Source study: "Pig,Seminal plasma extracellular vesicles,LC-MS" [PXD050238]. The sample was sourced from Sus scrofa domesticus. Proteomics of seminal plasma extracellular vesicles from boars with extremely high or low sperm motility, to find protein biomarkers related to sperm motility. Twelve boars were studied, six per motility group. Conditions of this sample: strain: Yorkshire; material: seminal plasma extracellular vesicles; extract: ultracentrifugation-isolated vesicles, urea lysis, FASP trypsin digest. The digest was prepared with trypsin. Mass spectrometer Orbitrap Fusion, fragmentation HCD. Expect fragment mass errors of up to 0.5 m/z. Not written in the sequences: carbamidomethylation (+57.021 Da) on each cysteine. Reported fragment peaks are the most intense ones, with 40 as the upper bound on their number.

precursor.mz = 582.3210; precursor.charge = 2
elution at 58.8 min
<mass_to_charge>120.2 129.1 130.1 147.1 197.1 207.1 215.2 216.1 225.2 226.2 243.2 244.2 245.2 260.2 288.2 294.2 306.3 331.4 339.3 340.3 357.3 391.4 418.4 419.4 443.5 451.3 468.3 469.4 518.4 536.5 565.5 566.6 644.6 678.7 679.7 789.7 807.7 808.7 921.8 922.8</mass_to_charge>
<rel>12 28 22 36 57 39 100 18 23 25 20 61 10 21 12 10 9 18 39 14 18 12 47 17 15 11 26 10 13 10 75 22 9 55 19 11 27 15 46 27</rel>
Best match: ELNELFSAIK, secure, 99%
Modifications: none; Molecular formula: C53H86N12O17; Calculated mass: 1162.6234 Da; Precursor mass error: +3.5 ppm; Share of listed intensity explained: 65%; Cleavages seen: 8 of 9; Neutral mass: 1162.627 Da
Annotated peaks:
a2+ 215.2
y5+ 565.5
y6+ 678.7
y4+ 418.4
y8+ 921.8
b3-H2O+ 339.3
y1+ 147.1
y1-H2O+ 129.1
y8+ isotope 922.8
y7+ 807.7
b4-H2O+ 468.3
b2-H2O+ 225.2
y5+ isotope 566.6
y2+ 260.2
b2+ 243.2
y6+ isotope 679.7
y3+ 331.4
b3+ 357.3
y4+ isotope 419.4
y7+ isotope 808.7
imm. F 120.2